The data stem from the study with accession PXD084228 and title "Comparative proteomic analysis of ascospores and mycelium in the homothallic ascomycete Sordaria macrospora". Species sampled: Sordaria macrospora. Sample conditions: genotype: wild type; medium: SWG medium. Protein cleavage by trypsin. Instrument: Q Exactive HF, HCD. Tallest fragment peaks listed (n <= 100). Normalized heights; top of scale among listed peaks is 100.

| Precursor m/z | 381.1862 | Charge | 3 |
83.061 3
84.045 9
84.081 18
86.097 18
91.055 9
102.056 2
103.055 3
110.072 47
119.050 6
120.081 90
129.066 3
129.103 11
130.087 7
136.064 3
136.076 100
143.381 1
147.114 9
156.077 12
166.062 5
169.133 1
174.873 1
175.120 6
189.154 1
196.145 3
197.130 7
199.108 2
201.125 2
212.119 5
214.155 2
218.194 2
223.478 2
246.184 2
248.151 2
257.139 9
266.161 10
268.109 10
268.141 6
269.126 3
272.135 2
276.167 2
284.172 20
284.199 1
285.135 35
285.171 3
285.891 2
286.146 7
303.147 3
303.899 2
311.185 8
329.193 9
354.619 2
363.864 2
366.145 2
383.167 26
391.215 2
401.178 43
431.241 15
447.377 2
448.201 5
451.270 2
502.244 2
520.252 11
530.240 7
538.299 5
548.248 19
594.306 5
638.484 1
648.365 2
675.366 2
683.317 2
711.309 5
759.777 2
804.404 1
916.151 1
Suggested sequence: ERDFYFHK
P(correct): 0.99
Lower-ranked matches: -
Elemental formula: C54H72N14O14
Intensity explained: 75%
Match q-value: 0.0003
Protein: EB1 C-terminal domain-containing protein (SMACR_06655, A0A8S8ZU95)
Protein positions: 141-148
Organism: Sordaria macrospora
Residues the ladder does not order: E1-D3
Fragment assignments: 84.045 is E-H2O immonium; 84.081 is K-NH3 immonium; 102.056 is a1; 110.072 is H immonium; 120.081 is F immonium; 129.103 is y1-H2O; 130.087 is y1-NH3; 136.076 is Y immonium; 147.114 is y1; 257.139 is int FH-CO; 266.161 is y2-H2O; 268.141 is b2-H2O; 269.126 is b2-NH3; 272.135 is int RD; 284.172 is y2; 285.135 is int FH; 383.167 is b3-H2O; 401.178 is b3; 431.241 is y3; 448.201 is int YFH; 520.252 is a4; 530.240 is b4-H2O; 548.248 is b4; 594.306 is y4; 683.317 is a5; 711.309 is b5